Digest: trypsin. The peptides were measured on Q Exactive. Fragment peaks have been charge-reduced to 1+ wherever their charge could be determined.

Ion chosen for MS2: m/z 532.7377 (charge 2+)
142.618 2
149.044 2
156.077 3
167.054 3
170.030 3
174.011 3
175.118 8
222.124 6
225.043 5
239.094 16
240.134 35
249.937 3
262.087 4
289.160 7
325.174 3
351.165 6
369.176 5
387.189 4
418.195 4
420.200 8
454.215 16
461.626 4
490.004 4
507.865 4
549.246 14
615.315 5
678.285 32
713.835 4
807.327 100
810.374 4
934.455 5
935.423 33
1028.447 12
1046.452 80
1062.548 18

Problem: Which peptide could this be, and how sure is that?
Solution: EKEEEMNR
Confidence: firm
Lower-ranked matches: none found

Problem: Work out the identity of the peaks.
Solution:
175.118: y(1) +R
289.160: y(2) +N
420.200: y(3) +M
549.246: y(4) +E
678.285: y(5) +E
807.327: y(6) +E
935.423: y(7) +K
387.189: b(3) +EKE
240.134: b(2)-H2O
369.176: b(3)-H2O

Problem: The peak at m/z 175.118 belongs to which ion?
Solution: The peak at m/z 175.118 is the ion y(1), which here means the last residue (R), charge 1+.